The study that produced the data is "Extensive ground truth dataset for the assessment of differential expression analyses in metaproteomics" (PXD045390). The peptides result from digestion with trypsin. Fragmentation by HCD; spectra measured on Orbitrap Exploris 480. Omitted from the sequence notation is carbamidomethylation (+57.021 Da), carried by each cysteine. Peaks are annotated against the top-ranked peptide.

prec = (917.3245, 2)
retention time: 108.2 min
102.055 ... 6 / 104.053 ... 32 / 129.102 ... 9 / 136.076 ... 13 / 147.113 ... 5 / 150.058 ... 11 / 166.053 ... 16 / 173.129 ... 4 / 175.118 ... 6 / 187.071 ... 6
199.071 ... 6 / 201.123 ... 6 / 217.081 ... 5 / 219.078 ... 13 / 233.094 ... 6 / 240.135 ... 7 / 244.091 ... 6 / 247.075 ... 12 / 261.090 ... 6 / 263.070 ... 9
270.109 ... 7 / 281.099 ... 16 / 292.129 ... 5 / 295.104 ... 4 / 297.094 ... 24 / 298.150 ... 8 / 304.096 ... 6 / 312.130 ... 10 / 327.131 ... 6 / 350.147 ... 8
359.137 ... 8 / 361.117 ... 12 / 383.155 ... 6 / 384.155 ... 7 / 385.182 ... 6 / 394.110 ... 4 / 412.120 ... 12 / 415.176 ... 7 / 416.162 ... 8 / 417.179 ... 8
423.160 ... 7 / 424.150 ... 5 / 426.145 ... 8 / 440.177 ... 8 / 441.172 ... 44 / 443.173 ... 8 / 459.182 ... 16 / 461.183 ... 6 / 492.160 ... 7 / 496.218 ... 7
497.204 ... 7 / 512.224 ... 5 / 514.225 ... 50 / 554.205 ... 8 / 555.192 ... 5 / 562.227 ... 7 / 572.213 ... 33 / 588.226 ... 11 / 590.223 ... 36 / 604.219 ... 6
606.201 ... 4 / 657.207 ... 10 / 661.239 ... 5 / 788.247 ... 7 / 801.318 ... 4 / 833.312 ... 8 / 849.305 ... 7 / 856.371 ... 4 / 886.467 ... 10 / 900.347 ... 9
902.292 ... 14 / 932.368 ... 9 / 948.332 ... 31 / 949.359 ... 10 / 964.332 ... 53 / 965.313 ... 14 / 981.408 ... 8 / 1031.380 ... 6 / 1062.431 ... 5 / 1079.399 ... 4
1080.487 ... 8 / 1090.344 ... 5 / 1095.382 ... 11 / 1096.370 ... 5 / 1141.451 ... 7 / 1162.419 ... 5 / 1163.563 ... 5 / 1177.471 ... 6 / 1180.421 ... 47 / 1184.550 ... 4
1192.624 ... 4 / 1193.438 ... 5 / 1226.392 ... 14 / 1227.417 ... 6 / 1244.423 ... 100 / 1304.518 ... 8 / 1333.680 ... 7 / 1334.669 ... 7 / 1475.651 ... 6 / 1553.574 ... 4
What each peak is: 102.055 -> a1, 104.053 -> imm M, 166.053 -> y1, 199.071 -> b2-H2O, 217.081 -> b2, 233.094 -> y2-CH4SO, 270.109 -> b3-H2O, 297.094 -> y2, 304.096 -> int GMD, 327.131 -> b4-H2O, 361.117 -> int GGMD, 384.155 -> b5-H2O, 394.110 -> y3-H2O, 412.120 -> y3, 441.172 -> b6-H2O, 459.182 -> b6, 562.227 -> a7, 572.213 -> b7-H2O, 590.223 -> b7, 657.207 -> y6, 788.247 -> y7, 801.318 -> b10, 902.292 -> y9, 932.368 -> b11, 1090.344 -> y11, 1180.421 -> y13-CH4SO, 1244.423 -> y13, 1553.574 -> y18-CH4SO
Plausible peptides: {"ESAGGGMPGGMGGMGGMDMM[Oxidation]": "80%", "ESAGGGMPGGMGGMGGMDM[Oxidation]M": "20%"}
The doubt is over which residue is modified.